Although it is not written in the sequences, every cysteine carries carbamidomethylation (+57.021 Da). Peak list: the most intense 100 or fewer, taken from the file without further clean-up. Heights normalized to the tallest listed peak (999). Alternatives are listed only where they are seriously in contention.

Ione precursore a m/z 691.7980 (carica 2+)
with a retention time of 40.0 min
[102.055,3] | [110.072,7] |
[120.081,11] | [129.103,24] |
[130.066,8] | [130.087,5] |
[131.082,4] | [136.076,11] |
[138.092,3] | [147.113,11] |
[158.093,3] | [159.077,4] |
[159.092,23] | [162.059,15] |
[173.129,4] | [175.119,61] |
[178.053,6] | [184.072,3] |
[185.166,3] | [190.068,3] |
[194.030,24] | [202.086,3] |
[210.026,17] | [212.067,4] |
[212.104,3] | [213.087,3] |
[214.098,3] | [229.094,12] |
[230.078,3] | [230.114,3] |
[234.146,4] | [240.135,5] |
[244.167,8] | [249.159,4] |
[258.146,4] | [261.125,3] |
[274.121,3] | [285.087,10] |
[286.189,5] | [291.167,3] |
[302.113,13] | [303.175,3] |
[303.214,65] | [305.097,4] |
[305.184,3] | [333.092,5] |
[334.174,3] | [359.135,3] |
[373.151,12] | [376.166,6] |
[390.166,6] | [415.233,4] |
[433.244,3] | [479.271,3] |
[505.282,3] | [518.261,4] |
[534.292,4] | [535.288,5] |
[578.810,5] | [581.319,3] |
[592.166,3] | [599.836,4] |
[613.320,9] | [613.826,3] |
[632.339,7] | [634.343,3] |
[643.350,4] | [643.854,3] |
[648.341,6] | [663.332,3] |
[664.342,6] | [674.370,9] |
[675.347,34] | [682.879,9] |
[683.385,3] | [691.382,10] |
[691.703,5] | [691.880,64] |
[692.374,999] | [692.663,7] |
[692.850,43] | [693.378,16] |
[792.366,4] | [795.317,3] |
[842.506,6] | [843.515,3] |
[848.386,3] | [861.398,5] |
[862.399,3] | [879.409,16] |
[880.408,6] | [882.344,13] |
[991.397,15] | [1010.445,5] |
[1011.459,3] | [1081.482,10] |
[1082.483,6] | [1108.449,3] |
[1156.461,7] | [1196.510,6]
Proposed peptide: WDAMSEETQASK
Assignment confidence: 99%
Chemical formula: C57H87N15O23S | Intensity explained: 9% | Bond coverage: 11 of 11 | Precursor neutral mass: 1381.581 Da | Termini: one end was not made by the enzyme
Peak identities: 147.11 = y1; 234.15 = y2; 305.18 = y3; 433.24 = y4; 534.29 = y5; 663.33 = y6; 792.37 = y7; 879.41 = y8; 1010.45 = y9; 1081.48 = y10; 1196.51 = y11; 302.11 = b2; 373.15 = b3; 129.10 = y1-18; 130.09 = y1-17; 415.23 = y4-18; 861.40 = y8-18; 274.12 = a2; 102.06 = imm. E; 159.09 = imm. W; 862.40 = y8-18 M+1; 880.41 = y8 M+1; 1082.48 = y10 M+1

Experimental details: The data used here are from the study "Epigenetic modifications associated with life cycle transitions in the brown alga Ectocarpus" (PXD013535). Biological source: Ectocarpus siliculosus. The sample: strain: Ec32; material: histones from isolated nuclei; extract: acid-extracted histones, SDS-PAGE gel band, protease digest. Proteins were subjected to digestion with trypsin. Recorded with HCD fragmentation (instrument: Q Exactive HF-X).